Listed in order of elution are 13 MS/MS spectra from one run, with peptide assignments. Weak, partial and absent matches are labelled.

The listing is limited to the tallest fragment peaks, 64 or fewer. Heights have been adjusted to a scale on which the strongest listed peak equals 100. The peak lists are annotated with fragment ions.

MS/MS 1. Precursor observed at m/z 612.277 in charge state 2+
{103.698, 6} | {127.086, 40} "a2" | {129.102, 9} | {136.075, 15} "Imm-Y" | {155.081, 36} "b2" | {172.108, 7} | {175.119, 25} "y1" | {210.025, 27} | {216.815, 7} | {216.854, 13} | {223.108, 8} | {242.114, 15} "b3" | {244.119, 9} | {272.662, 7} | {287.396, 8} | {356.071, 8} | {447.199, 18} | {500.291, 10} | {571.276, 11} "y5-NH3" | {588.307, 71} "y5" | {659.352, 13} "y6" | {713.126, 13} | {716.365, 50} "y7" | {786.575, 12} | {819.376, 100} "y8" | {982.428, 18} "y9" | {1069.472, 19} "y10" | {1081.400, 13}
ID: GPSYCGAPTSQR
Conf.: high
Could also be: -
Neutral mass: 1222.539 Da

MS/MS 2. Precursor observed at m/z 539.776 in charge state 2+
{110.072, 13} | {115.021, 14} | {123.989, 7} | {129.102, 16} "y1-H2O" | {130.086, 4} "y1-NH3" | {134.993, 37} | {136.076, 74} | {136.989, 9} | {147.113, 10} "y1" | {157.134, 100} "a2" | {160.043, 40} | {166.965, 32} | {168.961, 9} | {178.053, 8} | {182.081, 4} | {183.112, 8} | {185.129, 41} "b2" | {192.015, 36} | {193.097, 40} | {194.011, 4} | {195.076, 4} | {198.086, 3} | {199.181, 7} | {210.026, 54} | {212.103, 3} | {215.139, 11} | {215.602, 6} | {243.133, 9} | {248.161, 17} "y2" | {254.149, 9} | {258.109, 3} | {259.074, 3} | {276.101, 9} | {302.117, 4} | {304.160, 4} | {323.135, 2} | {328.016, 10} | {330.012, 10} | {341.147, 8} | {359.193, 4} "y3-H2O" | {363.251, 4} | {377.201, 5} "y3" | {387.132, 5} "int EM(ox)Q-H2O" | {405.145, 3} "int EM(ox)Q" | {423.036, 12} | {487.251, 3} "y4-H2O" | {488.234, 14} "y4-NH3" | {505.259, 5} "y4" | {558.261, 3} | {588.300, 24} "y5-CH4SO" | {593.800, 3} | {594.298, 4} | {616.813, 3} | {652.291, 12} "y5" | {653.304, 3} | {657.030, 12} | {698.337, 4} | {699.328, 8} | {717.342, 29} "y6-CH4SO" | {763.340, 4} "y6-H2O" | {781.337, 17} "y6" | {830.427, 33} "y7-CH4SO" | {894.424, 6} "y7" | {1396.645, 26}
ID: ALLEM(ox)QQ(deam)TK
Conf.: very high
Could also be: -
Matched intensity: 38%; Backbone bonds with an ion: 7 of 8; Neutral mass: 1077.537 Da

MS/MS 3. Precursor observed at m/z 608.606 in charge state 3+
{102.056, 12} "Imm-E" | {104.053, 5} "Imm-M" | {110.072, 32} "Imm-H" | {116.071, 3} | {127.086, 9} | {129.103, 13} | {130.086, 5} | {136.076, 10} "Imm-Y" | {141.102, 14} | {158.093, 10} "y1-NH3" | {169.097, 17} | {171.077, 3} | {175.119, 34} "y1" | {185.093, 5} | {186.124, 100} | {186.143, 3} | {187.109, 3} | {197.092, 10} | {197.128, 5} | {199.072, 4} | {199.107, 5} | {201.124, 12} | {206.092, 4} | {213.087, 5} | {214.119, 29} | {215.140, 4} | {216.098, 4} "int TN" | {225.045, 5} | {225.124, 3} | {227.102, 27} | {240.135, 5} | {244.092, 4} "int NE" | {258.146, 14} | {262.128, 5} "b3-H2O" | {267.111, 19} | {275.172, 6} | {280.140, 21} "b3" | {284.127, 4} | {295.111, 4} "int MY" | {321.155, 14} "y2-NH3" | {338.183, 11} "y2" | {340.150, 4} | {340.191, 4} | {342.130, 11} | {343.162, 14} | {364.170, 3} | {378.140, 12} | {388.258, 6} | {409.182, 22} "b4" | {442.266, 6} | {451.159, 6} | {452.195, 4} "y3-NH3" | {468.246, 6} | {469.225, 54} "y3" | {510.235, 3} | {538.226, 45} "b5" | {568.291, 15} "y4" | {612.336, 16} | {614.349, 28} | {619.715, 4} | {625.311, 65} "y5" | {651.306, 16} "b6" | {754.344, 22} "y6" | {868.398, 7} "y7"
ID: AAHEEICTTNEGVMYR
Conf.: high
Could also be: -
Neutral mass: 1822.796 Da

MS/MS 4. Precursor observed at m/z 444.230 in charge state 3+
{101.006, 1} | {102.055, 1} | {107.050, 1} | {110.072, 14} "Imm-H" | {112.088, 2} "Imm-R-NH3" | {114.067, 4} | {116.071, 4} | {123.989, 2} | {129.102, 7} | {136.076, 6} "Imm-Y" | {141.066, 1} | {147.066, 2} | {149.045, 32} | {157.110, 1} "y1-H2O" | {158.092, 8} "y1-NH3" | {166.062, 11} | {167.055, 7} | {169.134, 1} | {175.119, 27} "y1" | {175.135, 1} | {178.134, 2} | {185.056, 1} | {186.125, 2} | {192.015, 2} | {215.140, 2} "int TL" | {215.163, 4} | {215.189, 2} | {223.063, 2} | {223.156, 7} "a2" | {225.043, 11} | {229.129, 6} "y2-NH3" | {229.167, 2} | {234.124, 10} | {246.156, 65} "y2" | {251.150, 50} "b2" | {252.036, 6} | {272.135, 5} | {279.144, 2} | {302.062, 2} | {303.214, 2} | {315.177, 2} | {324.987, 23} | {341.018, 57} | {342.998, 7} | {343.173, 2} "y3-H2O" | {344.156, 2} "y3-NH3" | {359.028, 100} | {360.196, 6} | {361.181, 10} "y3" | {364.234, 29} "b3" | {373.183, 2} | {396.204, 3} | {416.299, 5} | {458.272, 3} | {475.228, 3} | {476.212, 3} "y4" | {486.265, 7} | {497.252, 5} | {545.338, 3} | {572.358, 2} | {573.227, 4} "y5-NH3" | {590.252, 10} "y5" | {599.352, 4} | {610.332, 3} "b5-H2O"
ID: IHLYTLNDN(deam)AR
Conf.: very high
Could also be: -
Matched intensity: 41%; Backbone bonds with an ion: 7 of 10; Neutral mass: 1329.668 Da

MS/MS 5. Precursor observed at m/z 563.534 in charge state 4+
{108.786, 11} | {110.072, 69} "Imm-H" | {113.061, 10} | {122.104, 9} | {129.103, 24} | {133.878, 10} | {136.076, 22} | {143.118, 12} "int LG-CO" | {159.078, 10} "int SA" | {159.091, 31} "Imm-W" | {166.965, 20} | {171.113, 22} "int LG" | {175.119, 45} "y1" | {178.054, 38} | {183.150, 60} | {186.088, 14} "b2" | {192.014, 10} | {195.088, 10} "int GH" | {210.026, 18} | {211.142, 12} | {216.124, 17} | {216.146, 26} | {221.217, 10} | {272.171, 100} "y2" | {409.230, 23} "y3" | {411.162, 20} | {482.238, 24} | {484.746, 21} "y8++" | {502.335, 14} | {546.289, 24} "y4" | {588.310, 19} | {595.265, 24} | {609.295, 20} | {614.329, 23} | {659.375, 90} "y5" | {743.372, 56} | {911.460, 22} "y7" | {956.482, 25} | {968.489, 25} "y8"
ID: QGWSATPIANGSLGHDIHHPR
Conf.: high
Could also be: -
Matched intensity: 50%; Backbone bonds with an ion: 8 of 20; Neutral mass: 2250.107 Da; Termini: one end was not made by the enzyme

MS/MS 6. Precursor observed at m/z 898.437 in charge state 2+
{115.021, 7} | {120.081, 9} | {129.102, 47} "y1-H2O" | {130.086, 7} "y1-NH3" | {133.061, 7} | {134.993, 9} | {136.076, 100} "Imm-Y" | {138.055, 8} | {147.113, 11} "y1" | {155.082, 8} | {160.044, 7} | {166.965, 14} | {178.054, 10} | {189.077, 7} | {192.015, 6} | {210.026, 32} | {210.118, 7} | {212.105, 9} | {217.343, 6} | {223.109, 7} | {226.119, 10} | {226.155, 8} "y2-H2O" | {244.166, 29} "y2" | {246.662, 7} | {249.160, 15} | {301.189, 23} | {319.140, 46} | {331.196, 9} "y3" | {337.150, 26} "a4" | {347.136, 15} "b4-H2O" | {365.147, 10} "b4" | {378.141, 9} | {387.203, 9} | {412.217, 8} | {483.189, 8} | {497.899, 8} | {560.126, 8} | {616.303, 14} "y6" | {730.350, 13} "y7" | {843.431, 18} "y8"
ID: GGSYICTGTLLNNGNSPK
Conf.: high
Could also be: -
Neutral mass: 1794.859 Da

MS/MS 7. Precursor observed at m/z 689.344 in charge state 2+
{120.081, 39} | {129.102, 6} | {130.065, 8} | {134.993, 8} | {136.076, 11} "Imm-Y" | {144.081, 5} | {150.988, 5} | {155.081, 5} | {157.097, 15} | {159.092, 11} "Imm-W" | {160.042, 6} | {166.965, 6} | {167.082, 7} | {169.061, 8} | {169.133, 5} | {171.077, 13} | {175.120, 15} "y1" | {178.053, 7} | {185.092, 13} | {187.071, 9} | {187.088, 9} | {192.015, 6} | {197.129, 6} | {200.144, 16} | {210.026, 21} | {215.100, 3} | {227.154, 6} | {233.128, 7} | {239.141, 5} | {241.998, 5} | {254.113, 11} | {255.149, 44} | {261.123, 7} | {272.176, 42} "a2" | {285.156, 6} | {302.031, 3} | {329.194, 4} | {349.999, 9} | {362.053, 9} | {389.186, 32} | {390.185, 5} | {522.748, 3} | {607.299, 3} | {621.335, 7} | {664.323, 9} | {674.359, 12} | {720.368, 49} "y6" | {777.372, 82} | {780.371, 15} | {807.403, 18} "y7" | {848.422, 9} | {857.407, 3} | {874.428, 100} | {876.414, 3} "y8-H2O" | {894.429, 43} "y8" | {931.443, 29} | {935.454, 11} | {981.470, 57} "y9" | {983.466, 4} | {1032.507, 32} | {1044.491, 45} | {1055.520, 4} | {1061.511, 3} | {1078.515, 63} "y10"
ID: WLPSSSPVT(fo)GYR
Conf.: moderate
Could also be: -
Neutral mass: 1376.673 Da

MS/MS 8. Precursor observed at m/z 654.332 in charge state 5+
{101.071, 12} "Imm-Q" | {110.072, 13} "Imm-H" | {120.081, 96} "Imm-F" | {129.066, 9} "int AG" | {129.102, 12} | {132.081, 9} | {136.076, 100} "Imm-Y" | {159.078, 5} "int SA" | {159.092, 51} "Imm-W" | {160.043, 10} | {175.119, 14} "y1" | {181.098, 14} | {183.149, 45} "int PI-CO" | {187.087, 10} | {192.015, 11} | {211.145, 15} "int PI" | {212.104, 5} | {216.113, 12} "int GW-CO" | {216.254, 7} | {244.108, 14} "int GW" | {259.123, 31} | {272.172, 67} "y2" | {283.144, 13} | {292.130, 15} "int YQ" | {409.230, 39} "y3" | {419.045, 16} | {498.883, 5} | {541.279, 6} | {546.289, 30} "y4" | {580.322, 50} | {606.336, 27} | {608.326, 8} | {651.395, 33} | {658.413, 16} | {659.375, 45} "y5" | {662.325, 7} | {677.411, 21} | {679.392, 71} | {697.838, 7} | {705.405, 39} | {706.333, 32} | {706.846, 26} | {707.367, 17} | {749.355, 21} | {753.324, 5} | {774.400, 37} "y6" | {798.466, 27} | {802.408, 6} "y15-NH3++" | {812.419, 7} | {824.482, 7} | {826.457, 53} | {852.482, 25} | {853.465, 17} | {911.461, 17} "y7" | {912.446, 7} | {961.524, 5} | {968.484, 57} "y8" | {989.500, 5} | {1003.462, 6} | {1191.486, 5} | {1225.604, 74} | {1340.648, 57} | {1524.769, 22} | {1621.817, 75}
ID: (me2)-RTPPAGVFYQGWSATPIANGSLGHDIHHPR
Conf.: low
Could also be: -
Neutral mass: 3266.624 Da

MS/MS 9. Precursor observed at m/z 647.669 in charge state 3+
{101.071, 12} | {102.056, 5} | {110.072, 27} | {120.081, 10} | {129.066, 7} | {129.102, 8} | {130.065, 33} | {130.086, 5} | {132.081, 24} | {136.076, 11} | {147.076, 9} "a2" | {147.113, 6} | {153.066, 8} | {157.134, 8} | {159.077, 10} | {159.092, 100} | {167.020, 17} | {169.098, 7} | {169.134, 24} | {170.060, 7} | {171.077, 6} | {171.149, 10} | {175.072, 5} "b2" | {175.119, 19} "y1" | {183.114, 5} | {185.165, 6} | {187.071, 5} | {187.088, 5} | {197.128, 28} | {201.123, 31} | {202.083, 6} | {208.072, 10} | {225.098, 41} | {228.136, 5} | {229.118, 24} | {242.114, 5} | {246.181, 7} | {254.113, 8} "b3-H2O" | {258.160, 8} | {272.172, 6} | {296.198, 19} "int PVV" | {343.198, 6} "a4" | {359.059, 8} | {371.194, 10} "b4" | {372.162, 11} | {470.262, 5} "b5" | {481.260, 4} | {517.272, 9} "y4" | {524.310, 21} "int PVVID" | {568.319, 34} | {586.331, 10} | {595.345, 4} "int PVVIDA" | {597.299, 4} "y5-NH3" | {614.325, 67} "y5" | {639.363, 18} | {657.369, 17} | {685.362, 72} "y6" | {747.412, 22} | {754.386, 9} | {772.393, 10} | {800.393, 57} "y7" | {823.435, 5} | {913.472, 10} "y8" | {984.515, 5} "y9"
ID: SSPVVIDASTAIDAPS(fo)NLR
Conf.: high
Could also be: -
Matched intensity: 33%; Backbone bonds with an ion: 10 of 18; Neutral mass: 1939.985 Da

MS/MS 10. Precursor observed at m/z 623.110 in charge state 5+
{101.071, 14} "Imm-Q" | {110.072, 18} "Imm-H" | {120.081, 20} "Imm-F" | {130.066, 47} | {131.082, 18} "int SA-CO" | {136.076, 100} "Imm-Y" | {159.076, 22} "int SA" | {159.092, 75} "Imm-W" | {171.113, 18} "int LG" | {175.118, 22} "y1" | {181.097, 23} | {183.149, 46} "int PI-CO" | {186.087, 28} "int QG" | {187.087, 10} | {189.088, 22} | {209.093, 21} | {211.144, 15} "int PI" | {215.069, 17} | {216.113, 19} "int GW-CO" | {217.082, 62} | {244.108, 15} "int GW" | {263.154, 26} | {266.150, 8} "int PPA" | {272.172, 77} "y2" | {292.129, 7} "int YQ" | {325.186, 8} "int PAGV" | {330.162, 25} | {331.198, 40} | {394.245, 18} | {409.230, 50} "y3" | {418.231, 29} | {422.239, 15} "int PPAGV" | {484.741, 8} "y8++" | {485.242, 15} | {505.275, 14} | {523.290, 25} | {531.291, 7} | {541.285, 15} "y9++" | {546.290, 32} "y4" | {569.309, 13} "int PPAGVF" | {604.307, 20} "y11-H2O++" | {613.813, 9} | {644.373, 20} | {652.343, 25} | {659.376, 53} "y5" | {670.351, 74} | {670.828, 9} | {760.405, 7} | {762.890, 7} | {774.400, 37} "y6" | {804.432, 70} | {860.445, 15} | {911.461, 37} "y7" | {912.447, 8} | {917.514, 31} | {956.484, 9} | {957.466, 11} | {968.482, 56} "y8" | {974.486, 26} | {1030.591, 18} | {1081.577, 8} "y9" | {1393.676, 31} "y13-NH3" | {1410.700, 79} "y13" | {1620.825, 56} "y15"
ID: (me2)-TPPAGVFYQGWSATPIANGSLGHDIHHPR
Conf.: low
Could also be: -
Neutral mass: 3110.514 Da

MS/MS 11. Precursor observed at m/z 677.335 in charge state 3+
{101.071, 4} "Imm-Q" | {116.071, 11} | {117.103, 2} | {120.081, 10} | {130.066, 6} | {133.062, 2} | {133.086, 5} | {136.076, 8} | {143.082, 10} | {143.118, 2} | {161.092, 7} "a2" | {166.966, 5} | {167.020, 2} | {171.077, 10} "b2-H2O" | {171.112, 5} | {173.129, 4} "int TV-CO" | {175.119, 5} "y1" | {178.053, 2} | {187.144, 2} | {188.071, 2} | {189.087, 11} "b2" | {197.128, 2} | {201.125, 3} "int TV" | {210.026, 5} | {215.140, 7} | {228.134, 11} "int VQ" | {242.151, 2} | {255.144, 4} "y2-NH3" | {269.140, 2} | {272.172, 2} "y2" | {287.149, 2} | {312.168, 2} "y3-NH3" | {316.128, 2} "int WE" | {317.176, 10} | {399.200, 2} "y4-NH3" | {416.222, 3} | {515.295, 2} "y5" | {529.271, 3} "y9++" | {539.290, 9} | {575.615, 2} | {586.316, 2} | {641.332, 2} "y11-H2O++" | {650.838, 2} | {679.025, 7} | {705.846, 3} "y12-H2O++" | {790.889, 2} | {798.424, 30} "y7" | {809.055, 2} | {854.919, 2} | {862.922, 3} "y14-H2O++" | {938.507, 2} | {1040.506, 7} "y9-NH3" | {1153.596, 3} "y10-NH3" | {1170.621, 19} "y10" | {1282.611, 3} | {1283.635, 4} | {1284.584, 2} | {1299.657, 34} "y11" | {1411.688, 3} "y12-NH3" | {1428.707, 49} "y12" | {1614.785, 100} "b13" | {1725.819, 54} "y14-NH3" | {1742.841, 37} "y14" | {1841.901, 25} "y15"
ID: STVQWEELCRPWVSGPR
Conf.: high
Could also be: -
Neutral mass: 2028.983 Da

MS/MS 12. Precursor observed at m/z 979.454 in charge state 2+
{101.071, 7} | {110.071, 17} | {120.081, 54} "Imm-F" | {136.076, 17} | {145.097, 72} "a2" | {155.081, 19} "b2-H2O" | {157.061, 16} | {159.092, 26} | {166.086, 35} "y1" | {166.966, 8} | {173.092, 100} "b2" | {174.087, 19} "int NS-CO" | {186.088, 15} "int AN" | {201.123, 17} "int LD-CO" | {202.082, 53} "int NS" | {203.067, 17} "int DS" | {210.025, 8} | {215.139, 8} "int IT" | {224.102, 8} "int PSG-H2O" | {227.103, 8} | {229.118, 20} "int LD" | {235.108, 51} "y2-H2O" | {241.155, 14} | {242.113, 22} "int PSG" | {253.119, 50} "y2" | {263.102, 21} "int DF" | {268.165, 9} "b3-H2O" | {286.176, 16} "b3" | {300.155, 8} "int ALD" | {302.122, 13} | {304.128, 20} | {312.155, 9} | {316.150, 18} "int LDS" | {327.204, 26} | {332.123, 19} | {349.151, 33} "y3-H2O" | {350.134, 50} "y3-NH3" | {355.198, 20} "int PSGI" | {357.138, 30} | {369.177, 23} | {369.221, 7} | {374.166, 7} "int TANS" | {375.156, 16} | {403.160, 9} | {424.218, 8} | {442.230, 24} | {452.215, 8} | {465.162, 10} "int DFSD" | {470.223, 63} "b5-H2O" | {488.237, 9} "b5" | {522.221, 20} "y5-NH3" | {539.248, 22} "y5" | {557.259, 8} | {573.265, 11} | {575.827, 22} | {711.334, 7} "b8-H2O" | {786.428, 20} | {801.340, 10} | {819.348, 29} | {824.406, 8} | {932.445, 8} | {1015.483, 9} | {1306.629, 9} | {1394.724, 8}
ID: TALDSPSGIDFSDITANSF
Conf.: high
Could also be: -
Matched intensity: 65%; Backbone bonds with an ion: 6 of 18; Neutral mass: 1956.893 Da; Termini: one end was not made by the enzyme

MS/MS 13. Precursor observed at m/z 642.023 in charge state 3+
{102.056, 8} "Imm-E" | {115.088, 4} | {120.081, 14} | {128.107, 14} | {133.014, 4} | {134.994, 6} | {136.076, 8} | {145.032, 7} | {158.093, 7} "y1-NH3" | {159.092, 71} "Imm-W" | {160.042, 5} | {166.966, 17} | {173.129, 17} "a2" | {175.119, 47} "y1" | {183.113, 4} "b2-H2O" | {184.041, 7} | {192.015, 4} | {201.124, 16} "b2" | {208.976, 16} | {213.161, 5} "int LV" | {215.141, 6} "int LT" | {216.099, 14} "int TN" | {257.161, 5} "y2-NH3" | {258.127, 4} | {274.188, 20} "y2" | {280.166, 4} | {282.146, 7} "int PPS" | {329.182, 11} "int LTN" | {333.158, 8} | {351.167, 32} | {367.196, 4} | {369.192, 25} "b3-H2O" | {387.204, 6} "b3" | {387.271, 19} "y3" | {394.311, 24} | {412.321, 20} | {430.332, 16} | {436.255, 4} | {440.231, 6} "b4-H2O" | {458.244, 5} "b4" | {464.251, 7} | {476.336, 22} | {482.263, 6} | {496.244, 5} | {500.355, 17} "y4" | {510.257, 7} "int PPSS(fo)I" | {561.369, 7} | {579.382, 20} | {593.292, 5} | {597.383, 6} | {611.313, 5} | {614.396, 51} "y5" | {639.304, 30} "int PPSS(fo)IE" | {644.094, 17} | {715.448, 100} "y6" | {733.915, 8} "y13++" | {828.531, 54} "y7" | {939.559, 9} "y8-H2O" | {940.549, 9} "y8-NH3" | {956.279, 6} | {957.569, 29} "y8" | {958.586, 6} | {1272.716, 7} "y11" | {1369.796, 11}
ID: VTWAPPSS(fo)IELTNLLVR
Conf.: low
Could also be: VTWAPPS(fo)SIELTNLLVR - low
Neutral mass: 1923.047 Da

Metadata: The protease used was trypsin. Instrument of acquisition: Q Exactive HF.